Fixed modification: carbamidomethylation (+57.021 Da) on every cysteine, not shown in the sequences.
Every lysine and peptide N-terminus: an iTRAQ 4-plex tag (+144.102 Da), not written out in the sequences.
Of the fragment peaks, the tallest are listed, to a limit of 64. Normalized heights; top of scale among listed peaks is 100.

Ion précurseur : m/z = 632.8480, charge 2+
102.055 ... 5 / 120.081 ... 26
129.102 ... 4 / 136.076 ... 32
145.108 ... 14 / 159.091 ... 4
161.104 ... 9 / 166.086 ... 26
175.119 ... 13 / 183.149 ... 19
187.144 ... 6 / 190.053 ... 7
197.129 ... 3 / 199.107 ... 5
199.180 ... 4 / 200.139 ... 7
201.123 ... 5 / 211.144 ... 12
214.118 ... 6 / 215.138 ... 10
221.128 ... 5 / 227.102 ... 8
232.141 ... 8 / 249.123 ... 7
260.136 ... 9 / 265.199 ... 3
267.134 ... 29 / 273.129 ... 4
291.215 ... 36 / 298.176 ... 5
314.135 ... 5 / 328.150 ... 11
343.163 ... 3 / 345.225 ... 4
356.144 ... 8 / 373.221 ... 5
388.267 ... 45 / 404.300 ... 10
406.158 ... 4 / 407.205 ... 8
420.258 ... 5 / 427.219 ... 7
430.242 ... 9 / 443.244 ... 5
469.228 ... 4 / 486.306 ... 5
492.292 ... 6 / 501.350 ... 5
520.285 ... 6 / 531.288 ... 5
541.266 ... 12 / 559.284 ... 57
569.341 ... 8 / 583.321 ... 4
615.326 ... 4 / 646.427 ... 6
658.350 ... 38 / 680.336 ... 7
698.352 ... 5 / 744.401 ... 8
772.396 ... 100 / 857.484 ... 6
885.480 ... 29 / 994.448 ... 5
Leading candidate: SPTEVNLLTF (99%)
Chemical formula: C55[13C]3H93N12[15N]O18
Calculated monoisotopic mass: 1263.6833 Da
Precursor error: -1.4 ppm
Bond coverage: 8 of 9
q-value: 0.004
From protein: Prominin-1 (Prom1, O54990)
Location: 643-652
Neutral mass: 1263.681 Da
Cleavage: one end was not made by the enzyme
Matched peaks:
772.40,b6
559.28,b4
658.35,b5
885.48,b7
267.13,y2
120.08,Imm-F
166.09,y1
145.11,tag ion
328.15,int(PTE)
215.14,int(LT)
430.24,b3
232.14,b1
744.40,a6
427.22,int(PTEV)
249.12,y2-H2O
214.12,int(VN)
857.48,a7
187.14,int(LT-CO)
102.06,Imm-E
199.11,int(PT)
531.29,a4
343.16,int(EVN)
197.13,int(LT-H2O)

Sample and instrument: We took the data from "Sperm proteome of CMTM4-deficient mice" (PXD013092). This sample is of Mus musculus origin. Sample details: material: sperm; itraq mix: Cmtm4 knockout and wild type. Proteolytic enzyme: trypsin. Instrument: Q Exactive.